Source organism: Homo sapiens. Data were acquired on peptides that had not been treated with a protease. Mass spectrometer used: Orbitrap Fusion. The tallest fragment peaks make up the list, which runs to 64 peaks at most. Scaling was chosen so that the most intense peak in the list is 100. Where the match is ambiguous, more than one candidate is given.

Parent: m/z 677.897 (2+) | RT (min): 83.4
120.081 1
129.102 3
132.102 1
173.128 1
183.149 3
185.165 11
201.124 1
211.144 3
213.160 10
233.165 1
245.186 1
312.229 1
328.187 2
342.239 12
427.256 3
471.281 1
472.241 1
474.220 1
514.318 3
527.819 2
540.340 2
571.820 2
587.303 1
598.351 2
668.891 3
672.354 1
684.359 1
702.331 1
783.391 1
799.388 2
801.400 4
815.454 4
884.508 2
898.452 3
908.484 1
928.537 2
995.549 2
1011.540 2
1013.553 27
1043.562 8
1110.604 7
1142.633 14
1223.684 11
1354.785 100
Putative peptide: VLVDIKDTEPLI
Posterior probability: 0.99
Competing matches: -
Formula: C62H107N13O20
Share of listed intensity explained: 87%
Cleavages seen: 8 of 11
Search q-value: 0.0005
Protein's organism: Homo sapiens
Precursor neutral mass: 1353.779 Da
Peak labels:
* 132.102 = y_1
* 183.149 = int PL-CO
* 185.165 = a_2
* 211.144 = int PL
* 213.160 = b_2
* 245.186 = y_2
* 312.229 = b_3
* 328.187 = int LVD
* 342.239 = y_3
* 427.256 = b_4
* 471.281 = y_4
* 472.241 = int DIKD
* 474.220 = int KDTE
* 540.340 = b_5
* 571.820 = y_10++
* 668.891 = parent-H2O++
* 815.454 = y_7
* 884.508 = b_8
* 928.537 = y_8
* 995.549 = b_9-H2O
* 1013.553 = b_9
* 1043.562 = y_9
* 1110.604 = b_10
* 1142.633 = y_10
* 1223.684 = b_11
* 1354.785 = parent